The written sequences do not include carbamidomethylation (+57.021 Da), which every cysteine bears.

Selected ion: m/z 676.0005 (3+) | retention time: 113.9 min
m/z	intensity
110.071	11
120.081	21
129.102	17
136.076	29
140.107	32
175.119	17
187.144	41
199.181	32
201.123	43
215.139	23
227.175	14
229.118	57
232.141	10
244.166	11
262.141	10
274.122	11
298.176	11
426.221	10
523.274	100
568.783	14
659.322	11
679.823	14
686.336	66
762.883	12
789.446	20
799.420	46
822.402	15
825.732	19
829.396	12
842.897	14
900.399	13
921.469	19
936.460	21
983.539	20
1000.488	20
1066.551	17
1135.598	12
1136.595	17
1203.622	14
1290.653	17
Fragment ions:
y(1) +R 175.119
y(2) +G 232.141
y(4) +GH 426.221
y(5) +P 523.274
y(5)^2 262.141
y(6) +Y 686.336
y(7) +I 799.420
y(8) +K[+56.0262] 983.539
y(10) +GY 1203.622
y(11) +S 1290.653
y(13)^2 +SF 762.883
y(14)^2 +C 842.897
b(2) +VE 229.118
b(14)^2 829.396
a(2) 201.123
int. LC 274.122
H immonium 110.071
F immonium 120.081
Y immonium 136.076
Interpretation: VELCSFSGYK[+56.0262]IYPGHGR (90%)
Mods: propionylation on K10 | Precursor error: +0.9 ppm | Share of listed intensity explained: 57% | Backbone bonds with an ion: 13 of 16 | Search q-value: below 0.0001

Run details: Organisms in this study: Escherichia coli and Homo sapiens. Experimental condition: strain: A549; material: cells; treatment: no fixation; dose: 1 mM labeling reagent; time: 30 min labeling; medium: Ham's F-12K with 10% FBS. Protein cleavage by trypsin. Mass spectrometer: Orbitrap Eclipse. Fragmentation method: HCD.